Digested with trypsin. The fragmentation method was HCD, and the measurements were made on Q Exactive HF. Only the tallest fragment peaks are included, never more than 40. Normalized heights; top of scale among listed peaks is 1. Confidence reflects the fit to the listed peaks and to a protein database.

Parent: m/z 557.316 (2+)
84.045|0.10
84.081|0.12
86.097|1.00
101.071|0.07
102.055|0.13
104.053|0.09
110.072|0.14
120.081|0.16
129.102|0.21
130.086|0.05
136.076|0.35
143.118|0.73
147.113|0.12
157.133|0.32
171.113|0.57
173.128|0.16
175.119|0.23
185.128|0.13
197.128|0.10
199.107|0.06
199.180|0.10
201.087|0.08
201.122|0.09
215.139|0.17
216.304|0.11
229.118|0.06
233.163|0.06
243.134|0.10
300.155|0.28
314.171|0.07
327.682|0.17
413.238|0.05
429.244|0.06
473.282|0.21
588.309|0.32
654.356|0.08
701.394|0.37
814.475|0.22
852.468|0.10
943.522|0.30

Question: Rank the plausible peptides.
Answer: AVELLDQAVR
Conf.: 99%

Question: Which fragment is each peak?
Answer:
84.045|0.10 imm E-H2O
84.081|0.12 none
86.097|1.00 imm L/I
101.071|0.07 imm Q
102.055|0.13 imm E
104.053|0.09 none
110.072|0.14 none
120.081|0.16 none
129.102|0.21 none
130.086|0.05 none
136.076|0.35 none
143.118|0.73 a2
147.113|0.12 none
157.133|0.32 none
171.113|0.57 b2
173.128|0.16 none
175.119|0.23 y1
185.128|0.13 none
197.128|0.10 none
199.107|0.06 none
199.180|0.10 none
201.087|0.08 none
201.122|0.09 int VE-CO
215.139|0.17 int EL-CO
216.304|0.11 none
229.118|0.06 int VE
233.163|0.06 none
243.134|0.10 int EL
300.155|0.28 b3
314.171|0.07 none
327.682|0.17 none
413.238|0.05 b4
429.244|0.06 none
473.282|0.21 y4
588.309|0.32 y5
654.356|0.08 none
701.394|0.37 y6
814.475|0.22 y7
852.468|0.10 none
943.522|0.30 y8

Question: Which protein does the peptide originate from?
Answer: Putative FYVE zinc finger protein (QR46_1299, A0A132NXC6), residues 358 to 367.